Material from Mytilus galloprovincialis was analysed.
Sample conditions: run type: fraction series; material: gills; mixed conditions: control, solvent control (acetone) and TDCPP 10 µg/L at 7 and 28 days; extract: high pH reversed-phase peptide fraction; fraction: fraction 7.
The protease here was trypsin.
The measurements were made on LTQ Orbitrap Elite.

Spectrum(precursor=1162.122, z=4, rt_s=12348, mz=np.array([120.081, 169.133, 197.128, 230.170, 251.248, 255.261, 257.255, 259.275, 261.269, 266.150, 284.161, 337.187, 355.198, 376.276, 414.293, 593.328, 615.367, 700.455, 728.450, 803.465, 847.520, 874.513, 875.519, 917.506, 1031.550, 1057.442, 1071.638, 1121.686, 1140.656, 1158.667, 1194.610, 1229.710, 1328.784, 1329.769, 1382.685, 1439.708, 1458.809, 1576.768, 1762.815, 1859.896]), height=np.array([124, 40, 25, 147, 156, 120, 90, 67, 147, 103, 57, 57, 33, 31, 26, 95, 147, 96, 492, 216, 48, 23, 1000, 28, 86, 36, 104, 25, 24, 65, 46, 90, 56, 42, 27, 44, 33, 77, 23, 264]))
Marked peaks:
376.276: y1
593.328: y3
803.465: y5
917.506: y6
1031.550: y8
1194.610: y9
1382.685: y11
1439.708: y12
1576.768: y13
1859.896: y16
414.293: b2
615.367: b5
728.450: b6
875.519: b7
1071.638: b9
1158.667: b10
1229.710: b11
1328.784: b12
1140.656: b10-H2O
700.455: a6
847.520: a7
169.133: PV-CO internal
197.128: PV internal
266.150: PVS-H2O internal
284.161: PVS internal
355.198: PVSA internal
120.081: imm. F
230.170: intact tag
Proposed sequence: [+229.1629]-ALSGGIFPVSAVLADDEVMLTIK[+229.1629]PGEHGSTYGGNPLGC[+57.0215]K[+229.1629]
Probability: 99%
Modifications: a TMT 6/10/11-plex tag on the N-terminus, a TMT 6/10/11-plex tag on K23, carbamidomethylation on C38 and a TMT 6/10/11-plex tag on K39 | Molecular formula: C198[13C]12H337N48[15N]3O62S2 | Theoretical neutral mass: 4644.4540 Da | Backbone bonds with an ion: 18 of 38